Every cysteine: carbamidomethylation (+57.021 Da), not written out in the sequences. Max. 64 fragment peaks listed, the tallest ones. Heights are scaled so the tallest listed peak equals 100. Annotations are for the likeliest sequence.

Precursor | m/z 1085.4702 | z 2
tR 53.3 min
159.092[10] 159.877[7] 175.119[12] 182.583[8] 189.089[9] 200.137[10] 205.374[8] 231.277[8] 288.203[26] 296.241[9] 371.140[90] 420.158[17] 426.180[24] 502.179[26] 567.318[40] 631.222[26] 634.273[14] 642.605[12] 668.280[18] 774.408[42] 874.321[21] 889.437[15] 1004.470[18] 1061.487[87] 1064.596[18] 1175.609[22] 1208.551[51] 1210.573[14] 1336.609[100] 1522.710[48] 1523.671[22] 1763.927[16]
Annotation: 159.092 [imm. W]; 175.119 [y1]; 288.203 [y2]; 371.140 [b3-NH3]; 502.179 [b4-NH3]; 631.222 [b5-NH3]; 774.408 [y7]; 874.321 [b7-NH3]; 889.437 [y8]; 1004.470 [y9]; 1061.487 [y10]; 1208.551 [y11]; 1336.609 [y13]; 1522.710 [y14]
Peptide: CINMEWGAFGDDGSLNDIR
Assignment confidence: 0.99
Calculated monoisotopic mass: 2168.9255 Da | Mass error: +0.1 ppm | Protein match: Hexokinase-2 (HK2, P52789) | Residues: 256-274 | Measured neutral mass: 2168.926 Da

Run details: Organism of origin: Homo sapiens. Sample conditions: run type: fraction series; strain: Hep3B; material: cells; health: hepatocellular carcinoma; method: Q Exactive, data-dependent LC-MS/MS; fraction: fraction 8. The fragments were produced by HCD.